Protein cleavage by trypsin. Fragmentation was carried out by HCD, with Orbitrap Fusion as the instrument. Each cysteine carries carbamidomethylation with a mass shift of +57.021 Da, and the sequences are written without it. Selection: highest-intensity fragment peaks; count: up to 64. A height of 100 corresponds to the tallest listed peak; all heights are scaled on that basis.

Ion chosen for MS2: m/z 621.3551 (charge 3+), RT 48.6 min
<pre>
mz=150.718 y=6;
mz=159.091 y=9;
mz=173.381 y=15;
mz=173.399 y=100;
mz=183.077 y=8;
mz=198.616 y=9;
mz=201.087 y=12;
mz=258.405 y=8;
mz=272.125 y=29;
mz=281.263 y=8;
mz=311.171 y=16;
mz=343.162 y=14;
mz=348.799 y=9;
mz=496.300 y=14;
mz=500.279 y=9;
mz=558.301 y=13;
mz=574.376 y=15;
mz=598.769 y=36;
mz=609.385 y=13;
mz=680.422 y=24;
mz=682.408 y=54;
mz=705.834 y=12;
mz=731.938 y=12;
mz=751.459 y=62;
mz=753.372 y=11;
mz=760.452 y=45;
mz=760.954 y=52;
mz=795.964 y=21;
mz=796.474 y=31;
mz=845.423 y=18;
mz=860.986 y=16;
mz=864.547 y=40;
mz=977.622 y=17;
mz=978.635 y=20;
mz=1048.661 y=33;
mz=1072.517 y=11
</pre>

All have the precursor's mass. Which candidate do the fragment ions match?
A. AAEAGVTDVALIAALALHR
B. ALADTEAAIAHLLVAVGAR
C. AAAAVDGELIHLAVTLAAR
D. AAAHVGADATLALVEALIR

Selected: A, AAEAGVTDVALIAALALHR.

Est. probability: 0.99
Peaks accounted for: 183.077 internal-AE-H2O | 201.087 internal-AE | 272.125 b3 | 343.162 b4 | 496.300 y4 | 574.376 y11²⁺ | 609.385 y5 | 680.422 y6 | 682.408 y13²⁺ | 731.938 y14²⁺ | 751.459 y7 | 760.452 y15²⁺ | 760.954 y15²⁺ 13C | 795.964 y16²⁺ | 864.547 y8 | 977.622 y9 | 1048.661 y10